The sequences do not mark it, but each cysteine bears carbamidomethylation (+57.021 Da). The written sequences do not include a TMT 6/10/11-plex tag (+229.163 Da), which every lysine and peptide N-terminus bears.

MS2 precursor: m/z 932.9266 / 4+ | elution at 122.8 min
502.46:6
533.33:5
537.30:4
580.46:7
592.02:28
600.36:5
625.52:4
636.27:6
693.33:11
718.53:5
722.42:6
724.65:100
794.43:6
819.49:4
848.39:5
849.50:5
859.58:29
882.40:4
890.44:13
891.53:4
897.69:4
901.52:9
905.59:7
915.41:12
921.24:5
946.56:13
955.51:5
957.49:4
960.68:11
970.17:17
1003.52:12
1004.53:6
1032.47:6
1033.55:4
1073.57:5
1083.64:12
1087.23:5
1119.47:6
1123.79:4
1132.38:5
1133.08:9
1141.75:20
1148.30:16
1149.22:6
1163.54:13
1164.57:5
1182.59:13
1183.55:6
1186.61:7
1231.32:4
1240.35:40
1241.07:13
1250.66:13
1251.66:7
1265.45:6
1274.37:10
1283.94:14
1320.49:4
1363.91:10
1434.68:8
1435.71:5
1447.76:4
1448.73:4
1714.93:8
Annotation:
- y5+, 636.27
- y6+ +G, 693.33
- y7+ +T, 794.43
- y8+ +Y, 957.49
- y10+ +PQ, 1182.59
- y10++, 592.02
- y13+ +PPA, 1447.76
- y13++, 724.65
- y17++, 955.51
- y22++, 1148.30
- y24++ +PS, 1240.35
- y25++ +S, 1283.94
- y26++ +C, 1363.91
- b7+, 890.44
- b8+ +L, 1003.52
- b9+ +C, 1163.54
- b10+ +S, 1250.66
- b12+ +PS, 1434.68
- b21++, 1141.75
- b24++ +PPA, 1274.37
- y17-H2O++, 946.56
- b4-NH3+, 600.36
- b17-H2O++, 901.52
- b7+ iso1, 891.53
- b8+ iso1, 1004.53
- y10+ iso1, 1183.55
- b10+ iso1, 1251.66
- b12+ iso1, 1435.71
- y13+ iso1, 1448.73
Candidates:
1. QASTGSELCSPSPGSGSFGEEPPAPQYTGPFCGR (fairly high, 90%)
Modified residues: only the fixed ones
Monoisotopic mass: 3727.6722 Da
Precursor error: +1.4 ppm
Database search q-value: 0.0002
Taxon: Homo sapiens
Residues whose order the peaks leave open: Q1-E7, P11-S12, P13-S17, F18-E21, P22-A24, P25-Q26, P30-R34

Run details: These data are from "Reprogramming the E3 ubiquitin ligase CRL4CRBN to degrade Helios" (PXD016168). Sample source (organism): Homo sapiens. Experimental condition: run type: fraction series; strain: Jurkat; material: cells; health: T-cell acute lymphoblastic leukemia cell line; time: 4 hours; tmt channels: vehicle (DMSO) x3, ALV1 1 µM, ALV2 1 µM; fraction: 9. Digested with trypsin. MS/MS on Orbitrap Fusion Lumos, fragmentation by CID. Fragment masses are of low resolution, good to about 0.5 m/z.